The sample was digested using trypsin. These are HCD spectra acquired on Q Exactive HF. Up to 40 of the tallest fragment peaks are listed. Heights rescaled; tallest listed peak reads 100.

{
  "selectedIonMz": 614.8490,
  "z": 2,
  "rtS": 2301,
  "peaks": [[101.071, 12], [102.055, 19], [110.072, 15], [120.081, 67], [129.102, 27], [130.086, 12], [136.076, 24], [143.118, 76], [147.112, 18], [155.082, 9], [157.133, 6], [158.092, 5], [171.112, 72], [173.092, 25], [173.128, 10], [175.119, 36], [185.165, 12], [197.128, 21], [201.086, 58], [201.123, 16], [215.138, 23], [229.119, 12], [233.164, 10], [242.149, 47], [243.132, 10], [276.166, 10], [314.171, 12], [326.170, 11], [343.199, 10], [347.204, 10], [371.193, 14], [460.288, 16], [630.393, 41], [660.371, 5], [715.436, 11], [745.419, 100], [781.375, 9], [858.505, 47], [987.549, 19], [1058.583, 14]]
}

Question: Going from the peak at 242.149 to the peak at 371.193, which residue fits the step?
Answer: Spacing 129.044 -> glutamate (E), residue mass 129.043.

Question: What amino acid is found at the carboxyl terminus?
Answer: Arginine, symbol R.

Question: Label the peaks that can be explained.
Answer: 102.055 (imm(E)), 143.118 (a2), 155.082 (internal-AT-H2O), 158.092 (y1-NH3), 171.112 (b2), 173.092 (internal-AT), 175.119 (y1), 201.086 (internal-AE), 201.123 (internal-LN[+0.9840]-CO), 215.138 (internal-EL-CO), 229.119 (internal-LN[+0.9840]), 242.149 (b3), 243.132 (internal-EL), 276.166 (y2), 314.171 (internal-LAE), 343.199 (a4), 347.204 (y3), 371.193 (b4), 460.288 (y4), 630.393 (y6), 745.419 (y7), 858.505 (y8), 987.549 (y9), 1058.583 (y10)

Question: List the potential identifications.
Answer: GLAELN[+0.9840]GLLATR (0.99)

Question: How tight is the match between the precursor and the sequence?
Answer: The error is +0.9 ppm relative to the theoretical m/z of 614.8484.

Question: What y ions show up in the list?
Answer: y1, y2, y3, y4, y6, y7, y8, y9 and y10.

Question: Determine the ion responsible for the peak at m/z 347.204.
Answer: For m/z 347.204, the assignment is y3: the last 3 residues (ATR), charge 1+.

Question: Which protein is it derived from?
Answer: Uncharacterized protein (PCOR1329_LOCUS40354, A0ABN9TMP5, Prorocentrum cordatum), residues 77 to 88.